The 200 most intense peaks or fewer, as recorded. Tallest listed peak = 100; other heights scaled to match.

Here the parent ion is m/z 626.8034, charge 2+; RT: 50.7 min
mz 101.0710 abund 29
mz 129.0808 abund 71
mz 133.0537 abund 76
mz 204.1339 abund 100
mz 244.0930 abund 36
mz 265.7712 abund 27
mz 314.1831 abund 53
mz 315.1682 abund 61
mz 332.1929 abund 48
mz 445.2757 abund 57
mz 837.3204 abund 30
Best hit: GADC(cam)YQIIQGK
Match confidence: 0.90
Modified residues: carbamidomethylation on C4 | Theoretical neutral mass: 1251.5918 Da | Precursor mass error: +0.4 ppm | Cleavages seen: 4 of 10 | Protein: UDP-N-acetylmuramoyl-L-alanyl-D-glutamate--L-lysine ligase (murE, Q04JL8) | Position in protein: 456-466 | Stretches of unproven order: G1-D3, C4-I7, G10-K11
Peaks accounted for: 101.0710 (a2), 204.1339 (y2), 244.0930 (b3), 314.1831 (y3-H2O), 315.1682 (y3-NH3), 332.1929 (y3), 445.2757 (y4)

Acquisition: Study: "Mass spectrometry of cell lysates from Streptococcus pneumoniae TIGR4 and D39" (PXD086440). The study covers Streptococcus pneumoniae TIGR4 and Streptococcus pneumoniae D39. Experimental condition: strain: D39; genotype: wild type; material: cell lysate; extract: size-exclusion fractions 4-5, >10 kDa, SDS-PAGE band. Protease used: trypsin. Recorded on Q Exactive HF.